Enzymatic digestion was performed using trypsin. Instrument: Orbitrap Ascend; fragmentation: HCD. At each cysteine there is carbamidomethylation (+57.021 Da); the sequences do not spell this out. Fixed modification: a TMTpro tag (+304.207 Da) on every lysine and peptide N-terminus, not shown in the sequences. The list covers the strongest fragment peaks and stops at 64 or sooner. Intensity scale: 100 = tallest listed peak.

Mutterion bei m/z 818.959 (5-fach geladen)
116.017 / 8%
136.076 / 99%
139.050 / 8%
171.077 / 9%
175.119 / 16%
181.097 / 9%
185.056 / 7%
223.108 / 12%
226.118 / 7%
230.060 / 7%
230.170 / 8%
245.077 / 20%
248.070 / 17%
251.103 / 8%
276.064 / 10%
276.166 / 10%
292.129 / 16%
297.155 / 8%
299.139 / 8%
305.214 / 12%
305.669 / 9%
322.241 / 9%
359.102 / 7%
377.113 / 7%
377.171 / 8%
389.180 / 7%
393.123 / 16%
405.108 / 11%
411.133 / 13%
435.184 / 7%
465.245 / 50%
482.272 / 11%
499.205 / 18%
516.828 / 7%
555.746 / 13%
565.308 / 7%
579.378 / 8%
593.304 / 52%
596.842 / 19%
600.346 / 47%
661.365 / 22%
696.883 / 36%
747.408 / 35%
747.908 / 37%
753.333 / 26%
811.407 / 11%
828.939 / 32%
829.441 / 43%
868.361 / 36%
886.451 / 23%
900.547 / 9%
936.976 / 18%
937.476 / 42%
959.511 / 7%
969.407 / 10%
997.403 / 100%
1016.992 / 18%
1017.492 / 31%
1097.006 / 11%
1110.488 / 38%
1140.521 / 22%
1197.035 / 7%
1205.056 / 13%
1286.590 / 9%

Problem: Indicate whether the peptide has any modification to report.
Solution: No, there is none to report.

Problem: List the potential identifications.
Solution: CQCDELCSYYQSCCTDYTAECKPQVTR 99%

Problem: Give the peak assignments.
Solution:
* 997.403 = b5
* 136.076 = Y immonium
* 593.304 = b2
* 465.245 = b1
* 600.346 = y5
* 829.441 = y11++ iso1
* 1110.488 = b6
* 747.908 = y10++ iso1
* 696.883 = y9++
* 868.361 = b4
* 747.408 = y10++
* 828.939 = y11++
* 1017.492 = y14++ iso1
* 753.333 = b3
* 886.451 = y12++
* 1140.521 = y16++
* 661.365 = y8++
* 245.077 = internal-DE
* 596.842 = y7++
* 1016.992 = y14++
* 936.976 = y13++
* 248.070 = internal-CS
* 292.129 = internal-YQ
* 393.123 = internal-CSY-H2O
* 175.119 = y1
* 411.133 = internal-CSY
* 223.108 = internal-SY-CO
* 305.214 = tag ion
* 1097.006 = y15++
* 405.108 = internal-CDE
* 276.166 = y2
* 276.064 = internal-CD
* 969.407 = a5
* 251.103 = internal-SY
* 377.113 = internal-CTD
* 226.118 = internal-PQ
* 565.308 = a2
* 359.102 = internal-CTD-H2O
* 516.828 = y6++
* 230.060 = internal-CS-H2O

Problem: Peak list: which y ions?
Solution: y1, y2, y5, y6, y7, y8, y9, y10, y11, y12, y13, y14, y15 and y16.

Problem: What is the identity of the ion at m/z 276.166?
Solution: At m/z 276.166 the ion is y2, which denotes the last 2 residues (TR), charge 1+.

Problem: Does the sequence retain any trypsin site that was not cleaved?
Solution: Zero missed sites.